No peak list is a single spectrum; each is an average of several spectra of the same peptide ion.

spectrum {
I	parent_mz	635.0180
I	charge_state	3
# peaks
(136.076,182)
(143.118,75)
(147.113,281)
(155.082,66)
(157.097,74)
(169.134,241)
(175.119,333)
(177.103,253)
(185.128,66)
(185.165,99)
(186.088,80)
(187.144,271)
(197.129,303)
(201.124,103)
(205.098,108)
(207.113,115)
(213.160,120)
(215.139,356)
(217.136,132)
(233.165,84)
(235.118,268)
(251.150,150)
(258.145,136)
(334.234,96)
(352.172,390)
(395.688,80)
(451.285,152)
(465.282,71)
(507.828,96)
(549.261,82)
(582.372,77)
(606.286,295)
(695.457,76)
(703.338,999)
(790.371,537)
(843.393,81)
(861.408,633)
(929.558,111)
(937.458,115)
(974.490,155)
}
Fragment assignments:
175.119	y1 +R
549.261	y5
606.286	y6 +G
703.338	y7 +P
352.172	y7++
790.371	y8 +S
395.688	y8++
861.408	y9 +A
974.490	y10 +L
582.372	b5
695.457	b6 +L
929.558	b8 +SF
465.282	b8++
843.393	y9-H2O
155.082	internal PG
169.134	internal PV-CO
185.128	internal LA
185.165	internal VL-CO
197.129	internal PV
201.124	internal LS
213.160	internal VL
Leading candidate: RTKPVLSFLASPGGTSER
Certainty: 0.99
Modified residues: none
Formula: C83H139N25O26
Theoretical neutral mass: 1902.0323 Da
Matched intensity: 62%
Bonds covered: 9 of 17
Protein: ADP-ribose pyrophosphatase (nudF, Q93K97)

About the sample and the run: The sample is from Escherichia coli. Fragment ions were generated by HCD.